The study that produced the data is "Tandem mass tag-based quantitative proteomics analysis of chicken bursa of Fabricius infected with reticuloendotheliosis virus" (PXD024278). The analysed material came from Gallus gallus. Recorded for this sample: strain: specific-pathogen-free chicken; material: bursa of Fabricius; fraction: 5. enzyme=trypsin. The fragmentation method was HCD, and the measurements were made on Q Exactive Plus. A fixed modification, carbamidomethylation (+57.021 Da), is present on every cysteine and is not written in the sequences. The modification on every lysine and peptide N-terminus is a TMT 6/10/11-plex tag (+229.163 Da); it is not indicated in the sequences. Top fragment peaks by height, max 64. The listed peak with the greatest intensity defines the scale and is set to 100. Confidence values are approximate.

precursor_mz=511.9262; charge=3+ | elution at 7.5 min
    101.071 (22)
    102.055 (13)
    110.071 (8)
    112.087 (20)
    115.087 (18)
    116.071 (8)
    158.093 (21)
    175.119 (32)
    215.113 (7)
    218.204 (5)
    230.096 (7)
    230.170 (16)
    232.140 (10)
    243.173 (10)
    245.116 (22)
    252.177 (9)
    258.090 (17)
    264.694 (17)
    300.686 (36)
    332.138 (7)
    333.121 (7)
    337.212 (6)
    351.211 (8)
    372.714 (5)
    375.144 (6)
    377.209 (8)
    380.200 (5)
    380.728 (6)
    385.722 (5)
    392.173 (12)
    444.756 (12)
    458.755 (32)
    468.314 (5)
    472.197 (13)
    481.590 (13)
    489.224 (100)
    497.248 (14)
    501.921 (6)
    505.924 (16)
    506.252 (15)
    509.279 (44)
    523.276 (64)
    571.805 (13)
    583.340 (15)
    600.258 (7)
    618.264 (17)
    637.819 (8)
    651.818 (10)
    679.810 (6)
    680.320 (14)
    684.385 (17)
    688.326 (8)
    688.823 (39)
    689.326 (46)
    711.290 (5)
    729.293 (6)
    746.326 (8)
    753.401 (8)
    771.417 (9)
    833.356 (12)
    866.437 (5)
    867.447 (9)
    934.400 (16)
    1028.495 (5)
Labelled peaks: 175.119 = y1 | 232.140 = y2 | 392.173 = y3 | 489.224 = y4 | 245.116 = y4++ | 618.264 = y5 | 746.326 = y6 | 833.356 = y7 | 934.400 = y8 | 243.173 = b2++ | 300.686 = b3++ | 351.211 = b4++ | 458.755 = b6++ | 523.276 = b7++ | 571.805 = b8++ | 651.818 = b9++ | 680.320 = b10++ | 158.093 = y1-NH3 | 215.113 = y2-NH3 | 375.144 = y3-NH3 | 472.197 = y4-NH3 | 600.258 = y5-H2O | 729.293 = y6-NH3 | 468.314 = b2-NH3 | 583.340 = b3-NH3 | 684.385 = b4-NH3 | 771.417 = b5-NH3 | 385.722 = b5-H2O++ | 505.924 = prec-H2O+++ | 506.252 = prec-NH3+++ | 230.096 = int PC-CO | 258.090 = int PC | 101.071 = Imm-Q | 102.055 = Imm-E | 112.087 = Imm-R-NH3 | 230.170 = cleaved tag
Putative IDs:
- VRDTSQEPCGR (confidence 0.99)
Theoretical neutral mass: 1532.7568 Da | Share of listed intensity explained: 66% | Backbone bonds with an ion: 9 of 10 | Source protein: Ankyrin 3 (ANK3, A0A8V0YBQ9) | Position in protein: 1390-1400 | Organism: Gallus gallus | Observed mass: 1532.757 Da